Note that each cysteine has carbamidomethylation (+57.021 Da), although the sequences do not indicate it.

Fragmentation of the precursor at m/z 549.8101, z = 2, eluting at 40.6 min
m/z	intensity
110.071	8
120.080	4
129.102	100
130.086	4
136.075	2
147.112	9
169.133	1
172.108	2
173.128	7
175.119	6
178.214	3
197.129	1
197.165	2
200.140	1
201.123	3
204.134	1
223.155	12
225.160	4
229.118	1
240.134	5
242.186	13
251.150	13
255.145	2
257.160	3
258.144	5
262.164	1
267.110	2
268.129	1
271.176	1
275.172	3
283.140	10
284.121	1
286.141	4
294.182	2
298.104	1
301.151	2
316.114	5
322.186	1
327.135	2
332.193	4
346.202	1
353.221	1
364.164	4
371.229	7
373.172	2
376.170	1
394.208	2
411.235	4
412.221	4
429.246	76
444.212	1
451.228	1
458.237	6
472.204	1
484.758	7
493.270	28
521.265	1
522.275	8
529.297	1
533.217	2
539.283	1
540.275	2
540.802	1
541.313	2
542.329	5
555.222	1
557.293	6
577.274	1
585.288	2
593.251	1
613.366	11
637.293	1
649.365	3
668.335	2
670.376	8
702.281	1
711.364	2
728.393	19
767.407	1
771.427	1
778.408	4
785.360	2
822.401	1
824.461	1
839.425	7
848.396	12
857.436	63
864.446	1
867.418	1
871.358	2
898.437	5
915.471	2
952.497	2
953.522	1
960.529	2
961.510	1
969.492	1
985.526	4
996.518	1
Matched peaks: {"129.102": "y1-H2O", "130.086": "y1-NH3", "147.112": "y1", "225.160": "b2-NH3", "242.186": "b2", "257.160": "y2-H2O", "258.144": "y2-NH3", "275.172": "y2", "283.140": "PGQ internal", "298.104": "EDA-H2O internal", "316.114": "EDA internal", "332.193": "y3", "353.221": "b3-H2O", "371.229": "b3", "373.172": "KED internal", "411.235": "y4-H2O", "412.221": "y4-NH3", "429.246": "y4", "444.212": "KEDA internal", "484.758": "y9-NH3^2", "493.270": "y9^2", "529.297": "a5", "539.283": "b5-H2O", "540.802": "parent-H2O^2", "542.329": "y5", "557.293": "b5", "613.366": "y6", "670.376": "b6", "711.364": "y7-NH3", "728.393": "y7", "839.425": "y8-H2O", "857.436": "y8", "985.526": "y9"}
Leading candidate: LKEDALPGQK
How sure: 99%
Formula: C48H83N13O16
Precursor error: -2.2 ppm
Explained intensity: 70%
Bond coverage: 9 of 9
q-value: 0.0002
Protein's organism: Homo sapiens
Neutral mass: 1097.606 Da
Order not fixed by the main ion series: none

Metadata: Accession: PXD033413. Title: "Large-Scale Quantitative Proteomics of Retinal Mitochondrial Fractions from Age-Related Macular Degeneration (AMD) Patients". Sample species: Homo sapiens. The peptides result from digestion with trypsin. Instrument of acquisition: Orbitrap Fusion Lumos.